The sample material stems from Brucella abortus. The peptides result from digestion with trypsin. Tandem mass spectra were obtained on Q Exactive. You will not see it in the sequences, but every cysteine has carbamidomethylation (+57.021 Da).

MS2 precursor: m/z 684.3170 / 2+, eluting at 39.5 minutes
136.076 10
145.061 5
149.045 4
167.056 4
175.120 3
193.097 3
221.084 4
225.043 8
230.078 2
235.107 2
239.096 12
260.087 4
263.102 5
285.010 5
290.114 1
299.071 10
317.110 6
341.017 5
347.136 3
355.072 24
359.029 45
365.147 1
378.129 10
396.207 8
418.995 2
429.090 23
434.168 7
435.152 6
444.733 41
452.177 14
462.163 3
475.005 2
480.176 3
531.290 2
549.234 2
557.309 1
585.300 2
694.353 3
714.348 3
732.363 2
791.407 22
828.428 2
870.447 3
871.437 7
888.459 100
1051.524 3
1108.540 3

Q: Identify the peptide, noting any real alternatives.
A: SGDGYPPYNIER
Est. probability: 99%

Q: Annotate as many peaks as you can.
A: immonium Y 136.08, b2 145.06, y1 175.12, GDG internal 230.08, b3 260.09, b4 317.11, y6++ 396.21, y7++ 444.73, a5 452.18, b5-H2O 462.16, b5 480.18, y4 531.29, PPYNI internal 585.30, y5 694.35, PPYNIE internal 714.35, y6 791.41, y7-H2O 870.45, y7-NH3 871.44, y7 888.46, y8 1051.52, y9 1108.54

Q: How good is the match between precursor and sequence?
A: Calc. m/z 684.3149, error +3.0 ppm.

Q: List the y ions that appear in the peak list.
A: y1, y4, y5, y6, y7, y8 and y9.